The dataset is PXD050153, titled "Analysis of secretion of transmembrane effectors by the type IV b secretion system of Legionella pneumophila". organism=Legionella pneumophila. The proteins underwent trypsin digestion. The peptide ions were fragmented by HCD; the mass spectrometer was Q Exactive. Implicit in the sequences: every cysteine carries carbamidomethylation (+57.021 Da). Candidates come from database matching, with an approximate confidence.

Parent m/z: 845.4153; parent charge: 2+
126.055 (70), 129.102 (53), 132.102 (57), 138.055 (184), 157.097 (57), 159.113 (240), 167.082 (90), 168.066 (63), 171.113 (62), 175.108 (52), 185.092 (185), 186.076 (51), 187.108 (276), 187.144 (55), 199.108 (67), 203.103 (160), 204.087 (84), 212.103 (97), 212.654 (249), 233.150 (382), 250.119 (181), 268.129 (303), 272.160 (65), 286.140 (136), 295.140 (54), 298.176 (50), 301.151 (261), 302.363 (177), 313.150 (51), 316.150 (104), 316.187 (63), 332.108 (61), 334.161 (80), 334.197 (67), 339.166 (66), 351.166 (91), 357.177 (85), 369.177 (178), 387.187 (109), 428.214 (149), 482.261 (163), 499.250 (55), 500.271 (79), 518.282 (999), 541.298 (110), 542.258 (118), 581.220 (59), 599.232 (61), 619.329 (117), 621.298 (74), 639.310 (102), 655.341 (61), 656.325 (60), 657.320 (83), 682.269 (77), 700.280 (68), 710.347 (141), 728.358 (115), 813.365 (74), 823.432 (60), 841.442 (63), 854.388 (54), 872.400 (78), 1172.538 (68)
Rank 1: SVNPTSAAIDDTPSTTL 99%
PTMs: none; Chemical formula: C70H116N18O30; Monoisotopic mass: 1688.8105 Da; Matched intensity: 65%; Precursor neutral mass: 1688.816 Da; Specificity: one end was not made by the enzyme
Peak identities: y5 = 518.282, y2 = 233.150, int(PTS-18) = 268.129, b2 = 187.108, b3 = 301.151, a2 = 159.113, int(PS) = 185.092, int(TT) = 203.103, int(PTSAA) = 428.214, b8-18 = 710.347, int(PTS) = 286.140, y6 = 619.329, b8 = 728.358, int(PTSAAI) = 541.298, int(TPST) = 387.187, b7-18 = 639.310, int(NP) = 212.103, int(PS-18) = 167.082, int(PTSA) = 357.177, b7 = 657.320, y5-18 = 500.271, b12 = 1172.538, y3 = 334.197, int(PT) = 199.108, y3-18 = 316.187, b9 = 841.442, int(PT-28) = 171.113, int(DDT) = 332.108, b9-18 = 823.432, int(PS-28) = 157.097, y1 = 132.102, b5 = 499.250, int(NPT-18) = 295.140, int(TT-28) = 175.108, int(NPT) = 313.150